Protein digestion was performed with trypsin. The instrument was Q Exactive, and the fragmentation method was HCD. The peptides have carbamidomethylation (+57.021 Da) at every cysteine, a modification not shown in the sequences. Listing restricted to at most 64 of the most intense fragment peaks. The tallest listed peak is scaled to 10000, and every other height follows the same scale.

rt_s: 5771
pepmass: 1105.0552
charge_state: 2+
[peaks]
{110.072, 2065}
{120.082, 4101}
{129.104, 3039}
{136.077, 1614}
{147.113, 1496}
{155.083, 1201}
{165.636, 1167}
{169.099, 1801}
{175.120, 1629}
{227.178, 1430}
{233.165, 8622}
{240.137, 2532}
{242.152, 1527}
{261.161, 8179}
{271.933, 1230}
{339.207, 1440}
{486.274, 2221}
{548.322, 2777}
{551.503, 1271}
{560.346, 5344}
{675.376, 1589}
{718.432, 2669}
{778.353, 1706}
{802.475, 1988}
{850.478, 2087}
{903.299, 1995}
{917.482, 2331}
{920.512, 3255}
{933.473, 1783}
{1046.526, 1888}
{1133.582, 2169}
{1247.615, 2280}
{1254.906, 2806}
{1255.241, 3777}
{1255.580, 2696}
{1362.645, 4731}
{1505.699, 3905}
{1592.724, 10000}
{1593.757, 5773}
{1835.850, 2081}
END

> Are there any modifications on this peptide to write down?
Yes, the peptide is modified: methylation on E8.

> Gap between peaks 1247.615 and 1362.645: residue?
Spacing 115.030 -> aspartate (D), residue mass 115.027.

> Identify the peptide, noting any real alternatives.
FIIGSVSE[Methyl]DNSEDEISNLVK (90%)

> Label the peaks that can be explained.
120.082 -> Imm-F; 129.104 -> y1-18; 147.113 -> y1; 227.178 -> int II; 233.165 -> a2; 261.161 -> b2; 560.346 -> y5; 802.475 -> y7; 917.482 -> y8; 1046.526 -> y9; 1133.582 -> y10; 1247.615 -> y11; 1362.645 -> y12; 1505.699 -> y13; 1592.724 -> y14; 1835.850 -> y17

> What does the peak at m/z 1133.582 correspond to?
The ion y10 accounts for m/z 1133.582: the last 10 residues (SEDEISNLVK), charge 1+.

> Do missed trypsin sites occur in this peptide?
No site was missed.